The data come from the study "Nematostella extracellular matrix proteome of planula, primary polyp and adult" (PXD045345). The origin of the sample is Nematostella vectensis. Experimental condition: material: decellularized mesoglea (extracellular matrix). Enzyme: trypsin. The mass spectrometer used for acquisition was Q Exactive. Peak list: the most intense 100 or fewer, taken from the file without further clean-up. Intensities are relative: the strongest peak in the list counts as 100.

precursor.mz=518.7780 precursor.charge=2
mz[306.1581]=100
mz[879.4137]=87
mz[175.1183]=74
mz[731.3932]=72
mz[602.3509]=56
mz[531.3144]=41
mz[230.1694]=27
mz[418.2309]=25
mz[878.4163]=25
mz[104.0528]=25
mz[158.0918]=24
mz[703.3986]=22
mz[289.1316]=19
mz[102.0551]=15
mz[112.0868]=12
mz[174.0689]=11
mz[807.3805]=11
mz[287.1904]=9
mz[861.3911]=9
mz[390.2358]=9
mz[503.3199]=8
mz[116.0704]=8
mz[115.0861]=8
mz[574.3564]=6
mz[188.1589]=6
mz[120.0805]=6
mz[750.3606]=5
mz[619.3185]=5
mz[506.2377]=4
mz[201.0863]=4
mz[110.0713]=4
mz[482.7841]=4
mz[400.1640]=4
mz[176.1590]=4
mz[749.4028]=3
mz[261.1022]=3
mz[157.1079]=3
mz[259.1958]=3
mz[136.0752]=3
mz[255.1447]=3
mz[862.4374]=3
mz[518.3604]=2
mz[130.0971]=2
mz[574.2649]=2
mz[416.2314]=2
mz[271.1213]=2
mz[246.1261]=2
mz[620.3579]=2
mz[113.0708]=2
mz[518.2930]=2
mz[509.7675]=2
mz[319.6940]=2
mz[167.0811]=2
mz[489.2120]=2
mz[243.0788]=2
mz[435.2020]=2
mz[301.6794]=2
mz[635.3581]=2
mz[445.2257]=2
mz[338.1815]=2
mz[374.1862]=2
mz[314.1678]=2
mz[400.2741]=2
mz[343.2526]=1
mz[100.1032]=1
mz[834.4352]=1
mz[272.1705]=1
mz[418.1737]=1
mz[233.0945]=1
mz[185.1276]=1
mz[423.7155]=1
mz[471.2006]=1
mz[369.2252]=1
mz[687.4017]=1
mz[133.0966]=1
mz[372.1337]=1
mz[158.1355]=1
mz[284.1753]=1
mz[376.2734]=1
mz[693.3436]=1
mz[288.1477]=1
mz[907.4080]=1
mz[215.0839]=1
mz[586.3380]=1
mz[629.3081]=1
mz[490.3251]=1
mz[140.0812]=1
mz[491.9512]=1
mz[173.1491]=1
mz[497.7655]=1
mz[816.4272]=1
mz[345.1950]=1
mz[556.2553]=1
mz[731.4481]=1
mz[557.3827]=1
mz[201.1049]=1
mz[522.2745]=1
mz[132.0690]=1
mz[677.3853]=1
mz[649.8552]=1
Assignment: [TMT6plex]-GMLAEMR
Probability correct: 99%
Other possibilities: -
Chemical formula: C40[13C]4H78N11[15N]O12S2
Error: +0.6 ppm
Intensity explained: 69%
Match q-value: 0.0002
Residues whose order the peaks leave open: none
Annotated peaks:
* 175.1183 = y1+
* 306.1581 = y2+
* 435.2020 = y3+
* 506.2377 = y4+
* 619.3185 = y5+
* 750.3606 = y6+
* 287.1904 = b1+
* 418.2309 = b2+
* 531.3144 = b3+
* 602.3509 = b4+
* 731.3932 = b5+
* 862.4374 = b6+
* 157.1079 = y1-H2O+
* 158.0918 = y1-NH3+
* 288.1477 = y2-H2O+
* 289.1316 = y2-NH3+
* 418.1737 = y3-NH3+
* 489.2120 = y4-NH3+
* 259.1958 = a1+
* 390.2358 = a2+
* 503.3199 = a3+
* 574.3564 = a4+
* 703.3986 = a5+
* 834.4352 = a6+
* 509.7675 = parent-H2O++
* 185.1276 = internal LA
* 201.0863 = internal AE
* 314.1678 = internal LAE
* 102.0551 = immonium E
* 104.0528 = immonium M
* 112.0868 = immonium R-NH3
* 230.1694 = whole tag